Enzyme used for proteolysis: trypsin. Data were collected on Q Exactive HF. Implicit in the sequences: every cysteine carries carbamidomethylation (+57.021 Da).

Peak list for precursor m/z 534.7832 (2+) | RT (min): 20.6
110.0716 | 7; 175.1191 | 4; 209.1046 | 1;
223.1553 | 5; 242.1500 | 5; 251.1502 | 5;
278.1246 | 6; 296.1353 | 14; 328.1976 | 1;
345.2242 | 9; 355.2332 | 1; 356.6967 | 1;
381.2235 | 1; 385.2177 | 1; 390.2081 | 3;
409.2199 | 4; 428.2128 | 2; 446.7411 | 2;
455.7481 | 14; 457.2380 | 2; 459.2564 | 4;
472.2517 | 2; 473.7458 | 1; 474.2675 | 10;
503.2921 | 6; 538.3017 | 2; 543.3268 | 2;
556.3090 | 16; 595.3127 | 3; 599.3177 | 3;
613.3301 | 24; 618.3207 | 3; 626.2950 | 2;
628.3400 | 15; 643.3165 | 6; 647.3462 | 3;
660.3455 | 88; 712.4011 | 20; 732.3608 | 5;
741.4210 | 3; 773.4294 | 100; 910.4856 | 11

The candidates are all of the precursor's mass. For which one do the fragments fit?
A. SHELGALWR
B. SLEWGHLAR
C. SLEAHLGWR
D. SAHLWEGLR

Choose D, SAHLWEGLR. Matched fragment ions of the b and y series: 1 for A, 1 for B, 1 for C and 9 for D.

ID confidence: 0.99
Peak identities: 110.0716: imm H | 175.1191: y1 | 209.1046: internal AH | 223.1553: internal HL-CO | 251.1502: internal HL | 278.1246: b3-H2O | 296.1353: b3 | 328.1976: y3-NH3 | 345.2242: y3 | 381.2235: a4 | 409.2199: b4 | 446.7411: y7-H2O++ | 455.7481: y7++ | 457.2380: y4-NH3 | 474.2675: y4 | 643.3165: y5-NH3 | 660.3455: y5 | 773.4294: y6 | 910.4856: y7